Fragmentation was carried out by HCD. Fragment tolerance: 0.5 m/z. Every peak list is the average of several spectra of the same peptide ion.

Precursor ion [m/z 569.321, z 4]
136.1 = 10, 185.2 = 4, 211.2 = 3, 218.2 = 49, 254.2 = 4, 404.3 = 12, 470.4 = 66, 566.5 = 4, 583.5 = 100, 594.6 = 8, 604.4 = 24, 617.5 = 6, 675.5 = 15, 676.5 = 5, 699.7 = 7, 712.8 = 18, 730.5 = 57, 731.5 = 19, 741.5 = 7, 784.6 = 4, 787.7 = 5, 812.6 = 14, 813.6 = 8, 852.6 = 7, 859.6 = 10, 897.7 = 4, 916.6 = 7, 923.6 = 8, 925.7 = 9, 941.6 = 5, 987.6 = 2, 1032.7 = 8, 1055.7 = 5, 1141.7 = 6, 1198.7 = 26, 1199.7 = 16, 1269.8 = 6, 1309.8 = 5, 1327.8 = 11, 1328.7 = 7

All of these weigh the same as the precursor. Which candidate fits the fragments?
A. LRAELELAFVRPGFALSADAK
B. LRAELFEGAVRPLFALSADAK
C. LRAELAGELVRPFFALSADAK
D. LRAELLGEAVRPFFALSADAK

(B)

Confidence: 99%
Fragment assignments:
* 136.1 = b2++
* 218.2 = y2
* 404.3 = y4
* 470.4 = b4
* 566.5 = b5-NH3
* 583.5 = b5
* 604.4 = y6
* 675.5 = y7
* 676.5 = y7 isotope
* 699.7 = y14-H2O++
* 730.5 = b6
* 731.5 = b6 isotope
* 859.6 = b7
* 916.6 = b8
* 987.6 = b9
* 1032.7 = y10
* 1055.7 = b20-H2O++
* 1269.8 = y12-H2O